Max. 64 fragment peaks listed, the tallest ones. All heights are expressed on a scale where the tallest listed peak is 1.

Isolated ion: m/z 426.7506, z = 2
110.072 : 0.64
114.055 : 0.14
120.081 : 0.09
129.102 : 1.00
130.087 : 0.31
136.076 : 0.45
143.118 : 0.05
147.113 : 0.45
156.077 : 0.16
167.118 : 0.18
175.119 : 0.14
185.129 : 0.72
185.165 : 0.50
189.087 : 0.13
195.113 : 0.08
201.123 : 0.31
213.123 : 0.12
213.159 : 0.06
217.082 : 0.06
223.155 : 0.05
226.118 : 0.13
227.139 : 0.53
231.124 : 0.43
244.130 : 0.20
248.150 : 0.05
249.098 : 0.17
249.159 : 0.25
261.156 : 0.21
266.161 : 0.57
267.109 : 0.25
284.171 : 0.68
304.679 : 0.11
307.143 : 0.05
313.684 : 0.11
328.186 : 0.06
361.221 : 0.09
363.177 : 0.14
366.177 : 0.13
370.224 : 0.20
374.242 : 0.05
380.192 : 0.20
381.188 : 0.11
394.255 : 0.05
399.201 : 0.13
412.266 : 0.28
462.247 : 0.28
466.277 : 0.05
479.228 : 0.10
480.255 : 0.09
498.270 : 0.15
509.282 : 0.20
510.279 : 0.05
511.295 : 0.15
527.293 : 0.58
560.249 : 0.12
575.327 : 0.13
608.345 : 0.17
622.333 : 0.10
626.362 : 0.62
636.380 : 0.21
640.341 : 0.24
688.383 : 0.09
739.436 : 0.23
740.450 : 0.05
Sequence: [Acetyl]-ALVDKHK (confident)
Modified residues: acetylation on the N-terminus; Chemical formula: C38H65N11O11; Protein: C-terminal-binding protein 2 (CTBP2, P56545); Organism: Homo sapiens; Precursor neutral mass: 851.487 Da; Residues whose order the peaks leave open: none
Peak assignments: 147.11 y1; 284.17 y2; 412.27 y3; 527.29 y4; 626.36 y5; 313.68 y5^2+; 739.44 y6; 370.22 y6^2+; 114.06 b1; 227.14 b2; 129.10 y1-H2O; 130.09 y1-NH3; 266.16 y2-H2O; 394.26 y3-H2O; 509.28 y4-H2O; 608.35 y5-H2O; 304.68 y5-H2O^2+; 361.22 y6-H2O^2+; 688.38 b6-H2O; 328.19 internal LVD; 381.19 internal DKH; 480.26 internal VDKH; 110.07 imm(H)

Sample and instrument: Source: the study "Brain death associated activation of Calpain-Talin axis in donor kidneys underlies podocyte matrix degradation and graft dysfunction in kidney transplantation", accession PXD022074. The sample material stems from Homo sapiens. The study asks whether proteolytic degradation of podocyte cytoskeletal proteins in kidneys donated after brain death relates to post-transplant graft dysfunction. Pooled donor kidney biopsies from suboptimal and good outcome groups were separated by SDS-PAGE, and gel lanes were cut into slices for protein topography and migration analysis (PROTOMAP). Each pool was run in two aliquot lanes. Digest: trypsin. Which instrument? Q Exactive HF.